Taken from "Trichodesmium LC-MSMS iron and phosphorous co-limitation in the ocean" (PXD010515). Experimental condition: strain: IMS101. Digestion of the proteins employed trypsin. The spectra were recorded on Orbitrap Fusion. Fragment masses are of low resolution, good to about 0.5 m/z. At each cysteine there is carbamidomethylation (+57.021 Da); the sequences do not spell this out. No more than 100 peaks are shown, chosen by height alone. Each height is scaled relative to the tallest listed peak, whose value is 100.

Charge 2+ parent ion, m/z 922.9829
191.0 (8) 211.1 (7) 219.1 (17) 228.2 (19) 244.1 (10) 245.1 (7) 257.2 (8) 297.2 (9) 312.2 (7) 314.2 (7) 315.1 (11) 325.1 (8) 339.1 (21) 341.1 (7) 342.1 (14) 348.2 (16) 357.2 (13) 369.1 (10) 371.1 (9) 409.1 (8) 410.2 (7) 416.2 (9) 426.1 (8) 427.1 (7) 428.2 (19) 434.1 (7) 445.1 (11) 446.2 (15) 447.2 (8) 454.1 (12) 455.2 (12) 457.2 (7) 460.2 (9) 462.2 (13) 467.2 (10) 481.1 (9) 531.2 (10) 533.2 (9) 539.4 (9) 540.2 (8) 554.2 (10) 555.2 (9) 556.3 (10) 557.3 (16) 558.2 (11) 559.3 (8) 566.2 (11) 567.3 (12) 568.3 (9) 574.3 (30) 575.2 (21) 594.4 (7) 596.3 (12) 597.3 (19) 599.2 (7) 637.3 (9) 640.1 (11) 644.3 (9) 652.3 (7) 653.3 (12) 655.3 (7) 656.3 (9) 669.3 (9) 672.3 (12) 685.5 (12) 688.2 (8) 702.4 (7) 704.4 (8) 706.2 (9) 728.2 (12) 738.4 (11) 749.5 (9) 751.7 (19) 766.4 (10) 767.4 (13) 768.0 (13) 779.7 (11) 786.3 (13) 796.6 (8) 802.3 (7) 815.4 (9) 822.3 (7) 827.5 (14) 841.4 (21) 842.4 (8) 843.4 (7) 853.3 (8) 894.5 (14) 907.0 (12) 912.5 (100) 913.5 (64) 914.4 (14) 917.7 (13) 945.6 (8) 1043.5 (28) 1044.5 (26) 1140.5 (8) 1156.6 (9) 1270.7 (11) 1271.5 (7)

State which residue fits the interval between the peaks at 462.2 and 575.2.
The gap amounts to 113.0; the matching residue is leucine or isoleucine (L/I) at residue mass 113.1.

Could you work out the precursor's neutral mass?
The neutral mass is 1843.951 Da, from (m/z − 1.00728) × 2.

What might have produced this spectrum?
FAENLNLMPLQQEGLK
Probability: 99%
Not ruled out: -

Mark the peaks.
912.5: y8, 913.5: y8 13C, 574.3: y5, 1043.5: y9, 575.2: b5, 428.2: y4-H2O, 219.1: b2, 557.3: b5-H2O or y5-NH3, 348.2: b3, 446.2: y4, 894.5: y8-H2O, 462.2: b4, 672.3: b6-NH3, 445.1: b4-NH3, 1270.7: y11, 556.3: y5-H2O, 815.4: y7, 749.5: y13^2+, 1156.6: y10, 191.0: a2, 434.1: a4, 702.4: y6, 802.3: b7

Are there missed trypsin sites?
None present.

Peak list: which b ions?
b2, b3, b4, b5 and b7.

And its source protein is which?
Squalene-hopene cyclase (Tery_0727, Q118B5), residues 225 to 240.